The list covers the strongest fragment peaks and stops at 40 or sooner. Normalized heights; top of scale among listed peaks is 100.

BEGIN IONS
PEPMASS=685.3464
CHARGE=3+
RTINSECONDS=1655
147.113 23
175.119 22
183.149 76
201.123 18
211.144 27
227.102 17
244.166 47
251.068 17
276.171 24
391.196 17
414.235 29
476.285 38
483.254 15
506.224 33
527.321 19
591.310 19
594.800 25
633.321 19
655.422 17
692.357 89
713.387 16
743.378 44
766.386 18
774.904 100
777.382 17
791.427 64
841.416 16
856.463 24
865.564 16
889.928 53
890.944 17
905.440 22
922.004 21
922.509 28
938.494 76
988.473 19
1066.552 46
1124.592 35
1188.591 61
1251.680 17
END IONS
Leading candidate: FKDDPEAGKQFVTDTLSR, probability 99%
Chemical formula: C90H140N24O31
Mass error: +2.8 ppm
Bonds covered: 11 of 17
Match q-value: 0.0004
From protein: Hydroxyacyl-coenzyme A dehydrogenase, mitochondrial (pdam_00009464, A0A3M6TGA8)
Protein positions: 98-115
Order not shown by the fragments: F1-K2, P5-A7, G8-K9, T15-S17
Peaks accounted for:
175.119 y1
201.123 int. VT
227.102 int. PE
276.171 b2
391.196 b3
476.285 y4
483.254 int. PEAGK
506.224 b4
591.310 y5
692.357 y6
766.386 y14-NH3^2+
774.904 y14^2+
791.427 y7
889.928 y16^2+
938.494 y8
988.473 b9
1066.552 y9
1251.680 y11

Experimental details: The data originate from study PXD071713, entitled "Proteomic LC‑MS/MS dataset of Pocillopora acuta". The sample was prepared from Pocillopora acuta. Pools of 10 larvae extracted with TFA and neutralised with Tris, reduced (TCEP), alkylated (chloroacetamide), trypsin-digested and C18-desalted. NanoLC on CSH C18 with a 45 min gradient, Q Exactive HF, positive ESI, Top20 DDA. The sample: material: whole larvae (pool of 10); time: planula larva. Peptides were generated by digestion with trypsin. For these measurements the instrument was Q Exactive HF and fragmentation was done by HCD.